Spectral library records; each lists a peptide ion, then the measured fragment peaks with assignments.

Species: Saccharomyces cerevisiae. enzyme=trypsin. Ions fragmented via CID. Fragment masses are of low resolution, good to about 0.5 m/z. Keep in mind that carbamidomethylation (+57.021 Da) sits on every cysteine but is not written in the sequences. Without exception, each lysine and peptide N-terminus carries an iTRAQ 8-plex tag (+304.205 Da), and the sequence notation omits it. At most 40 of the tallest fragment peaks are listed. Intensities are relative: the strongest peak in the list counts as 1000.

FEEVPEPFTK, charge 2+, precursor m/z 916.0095
435.2 : 159
451.3 : 251 y1
452.3 : 145 b1
581.2 : 73 b2
699.1 : 99
709.3 : 127
710.3 : 257 b3
781.6 : 103
796.2 : 173
807.6 : 83
808.3 : 89
809.3 : 635 b4
850.5 : 88
870.6 : 92
883.8 : 1000
885.6 : 120
894.4 : 459
907.4 : 134
937.2 : 110
960.5 : 113
1021.4 : 119
1022.5 : 787 y6
1023.6 : 170 y6 isotope
1035.4 : 166 b6
1121.6 : 210 y7
1263.7 : 88
1293.2 : 132
1295.4 : 65
1379.9 : 308 y9
1396.7 : 349
1600.6 : 66
1656.9 : 96
1669.9 : 152
1670.7 : 138
1671.7 : 88
1672.8 : 109
1673.6 : 132
1674.9 : 200
1675.9 : 113
1677.0 : 91
ID confidence: 0.99